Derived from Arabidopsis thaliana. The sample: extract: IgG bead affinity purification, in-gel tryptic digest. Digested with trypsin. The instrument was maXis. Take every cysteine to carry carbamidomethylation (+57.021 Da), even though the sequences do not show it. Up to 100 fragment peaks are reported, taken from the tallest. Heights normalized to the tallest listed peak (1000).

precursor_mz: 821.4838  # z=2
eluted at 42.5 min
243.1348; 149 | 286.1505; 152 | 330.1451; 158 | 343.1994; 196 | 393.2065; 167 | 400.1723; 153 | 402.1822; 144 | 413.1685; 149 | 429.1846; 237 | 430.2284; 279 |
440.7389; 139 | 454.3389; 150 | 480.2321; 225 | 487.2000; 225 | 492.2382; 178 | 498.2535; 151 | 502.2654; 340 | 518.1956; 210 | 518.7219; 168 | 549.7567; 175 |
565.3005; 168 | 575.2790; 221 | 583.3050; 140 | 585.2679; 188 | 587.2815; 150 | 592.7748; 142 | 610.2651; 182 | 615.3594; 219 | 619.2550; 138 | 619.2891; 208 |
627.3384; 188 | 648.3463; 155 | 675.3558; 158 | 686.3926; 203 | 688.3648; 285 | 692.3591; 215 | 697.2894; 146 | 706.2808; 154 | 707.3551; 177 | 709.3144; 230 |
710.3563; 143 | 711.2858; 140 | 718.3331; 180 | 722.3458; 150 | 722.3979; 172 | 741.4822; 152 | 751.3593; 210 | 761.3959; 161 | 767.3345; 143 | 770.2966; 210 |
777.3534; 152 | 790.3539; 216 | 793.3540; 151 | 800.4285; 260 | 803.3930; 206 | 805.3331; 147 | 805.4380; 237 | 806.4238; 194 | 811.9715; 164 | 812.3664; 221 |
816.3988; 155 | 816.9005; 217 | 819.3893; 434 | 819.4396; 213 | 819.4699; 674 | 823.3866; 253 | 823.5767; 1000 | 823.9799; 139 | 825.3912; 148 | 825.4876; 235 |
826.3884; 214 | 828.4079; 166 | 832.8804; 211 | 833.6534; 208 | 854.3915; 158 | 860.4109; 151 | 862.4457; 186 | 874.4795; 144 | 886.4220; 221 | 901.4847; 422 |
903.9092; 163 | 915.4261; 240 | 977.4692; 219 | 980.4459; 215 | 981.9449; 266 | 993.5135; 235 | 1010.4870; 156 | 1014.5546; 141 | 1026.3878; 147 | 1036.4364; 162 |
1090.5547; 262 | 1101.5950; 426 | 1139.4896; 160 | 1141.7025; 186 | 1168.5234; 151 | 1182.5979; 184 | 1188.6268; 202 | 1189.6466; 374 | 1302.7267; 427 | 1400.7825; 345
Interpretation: KLVLSSITNALAQQR (high)
Modified residues: none; Calculated mass: 1640.9574 Da; Explained intensity: 15%; Bond coverage: 9 of 14
Ion assignments: y2-NH3+ 286.1505, b4+ 454.3389, y4+ 502.2654, y5+ 615.3594, y6+ 686.3926, b7+ 741.4822, y7+ 800.4285, b8-NH3+ 825.4876, y8+ 901.4847, y9+ 1014.5546, y10+ 1101.5950, y11+ 1188.6268, y13+ 1400.7825